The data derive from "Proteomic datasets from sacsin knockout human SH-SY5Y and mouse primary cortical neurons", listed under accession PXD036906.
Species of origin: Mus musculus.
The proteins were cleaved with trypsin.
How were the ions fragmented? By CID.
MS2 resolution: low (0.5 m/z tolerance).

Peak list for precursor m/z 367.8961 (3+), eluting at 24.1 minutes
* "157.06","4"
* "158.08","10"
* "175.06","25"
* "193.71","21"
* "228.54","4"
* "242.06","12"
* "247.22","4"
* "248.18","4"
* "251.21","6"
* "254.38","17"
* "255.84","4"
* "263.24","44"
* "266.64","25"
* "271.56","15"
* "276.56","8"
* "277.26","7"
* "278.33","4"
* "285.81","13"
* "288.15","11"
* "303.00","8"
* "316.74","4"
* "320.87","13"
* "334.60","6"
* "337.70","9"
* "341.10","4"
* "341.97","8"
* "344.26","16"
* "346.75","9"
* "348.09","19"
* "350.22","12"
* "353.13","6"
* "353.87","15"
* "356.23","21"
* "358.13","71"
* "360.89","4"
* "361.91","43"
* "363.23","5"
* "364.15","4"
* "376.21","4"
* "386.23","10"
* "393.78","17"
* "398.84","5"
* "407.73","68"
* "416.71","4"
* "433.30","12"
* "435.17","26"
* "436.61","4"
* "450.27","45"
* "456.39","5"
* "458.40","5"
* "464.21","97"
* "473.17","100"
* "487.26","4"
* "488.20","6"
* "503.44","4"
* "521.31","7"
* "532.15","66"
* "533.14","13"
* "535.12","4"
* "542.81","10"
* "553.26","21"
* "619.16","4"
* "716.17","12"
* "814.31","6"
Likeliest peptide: [TMT6plex]-RPSPFLR
Match probability: 99%
Could also be: none found
Chemical formula: C48[13C]4H85N14[15N]O11
Calculated monoisotopic mass: 1100.6658 Da
Error: +0.7 ppm
Explained intensity: 52%
Cleavages seen: 6 of 6
Residues whose order the peaks leave open: none
Peak annotations:
* "157.06","4" [y_1-H2O]
* "158.08","10" [y_1-NH3]
* "175.06","25" [y_1]
* "193.71","21" [b_1²⁺]
* "228.54","4" [?]
* "242.06","12" [b_2²⁺]
* "247.22","4" [?]
* "248.18","4" [?]
* "251.21","6" [?]
* "254.38","17" [?]
* "255.84","4" [?]
* "263.24","44" [?]
* "266.64","25" [y_4²⁺]
* "271.56","15" [?]
* "276.56","8" [?]
* "277.26","7" [?]
* "278.33","4" [?]
* "285.81","13" [b_3²⁺]
* "288.15","11" [y_2]
* "303.00","8" [?]
* "316.74","4" [?]
* "320.87","13" [?]
* "334.60","6" [?]
* "337.70","9" [?]
* "341.10","4" [?]
* "341.97","8" [?]
* "344.26","16" [?]
* "346.75","9" [?]
* "348.09","19" [?]
* "350.22","12" [?]
* "353.13","6" [?]
* "353.87","15" [?]
* "356.23","21" [?]
* "358.13","71" [a_1]
* "360.89","4" [?]
* "361.91","43" [precursor-H2O³⁺]
* "363.23","5" [?]
* "364.15","4" [?]
* "376.21","4" [?]
* "386.23","10" [b_1]
* "393.78","17" [?]
* "398.84","5" [?]
* "407.73","68" [b_5²⁺]
* "416.71","4" [?]
* "433.30","12" [?]
* "435.17","26" [y_3]
* "436.61","4" [?]
* "450.27","45" [?]
* "456.39","5" [?]
* "458.40","5" [?]
* "464.21","97" [b_6²⁺]
* "473.17","100" [?]
* "487.26","4" [?]
* "488.20","6" [?]
* "503.44","4" [?]
* "521.31","7" [?]
* "532.15","66" [y_4]
* "533.14","13" [y_4 13C]
* "535.12","4" [?]
* "542.81","10" [?]
* "553.26","21" [b_3-NH3]
* "619.16","4" [y_5]
* "716.17","12" [y_6]
* "814.31","6" [b_5]